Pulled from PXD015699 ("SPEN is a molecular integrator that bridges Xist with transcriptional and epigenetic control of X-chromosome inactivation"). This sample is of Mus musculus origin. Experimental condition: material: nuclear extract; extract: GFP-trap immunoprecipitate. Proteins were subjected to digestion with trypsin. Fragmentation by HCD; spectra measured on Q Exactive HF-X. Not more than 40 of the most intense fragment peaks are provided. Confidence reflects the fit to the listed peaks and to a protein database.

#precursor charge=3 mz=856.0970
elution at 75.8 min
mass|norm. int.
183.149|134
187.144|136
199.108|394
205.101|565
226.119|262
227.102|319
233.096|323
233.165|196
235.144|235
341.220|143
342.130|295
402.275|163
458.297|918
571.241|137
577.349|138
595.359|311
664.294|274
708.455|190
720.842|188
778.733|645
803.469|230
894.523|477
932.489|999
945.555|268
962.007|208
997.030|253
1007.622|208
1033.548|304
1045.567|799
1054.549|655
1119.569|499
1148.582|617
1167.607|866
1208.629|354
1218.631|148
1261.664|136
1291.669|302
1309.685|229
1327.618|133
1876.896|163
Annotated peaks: y(4) 458.30; y(5) 595.36; y(7) 894.52; y(8) 1007.62; y(16)^2 997.03; y(17)^2 1054.55; y(19)^2 1167.61; y(19)^3 778.73; b(2) 233.10; y(5)-H2O 577.35; a(2) 205.10; int(PED) 342.13
Candidates, best first:
1. MTPEDASEDRQLWIWLHPTLK, probability 90%
Mods: none; Formula: C116H176N30O34S; Calculated monoisotopic mass: 2565.2686 Da; Matched intensity: 41%; Backbone bonds with an ion: 7 of 20; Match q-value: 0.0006; Protein match: Processing of 1, ribonuclease P/MRP family, (S. cerevisiae) (Pop1, Q8K205); Residues: 316-336; Precursor neutral mass: 2565.269 Da; Order taken from the database: M1-T2, P3-E4, A6-W13, W15-L16, P18-K21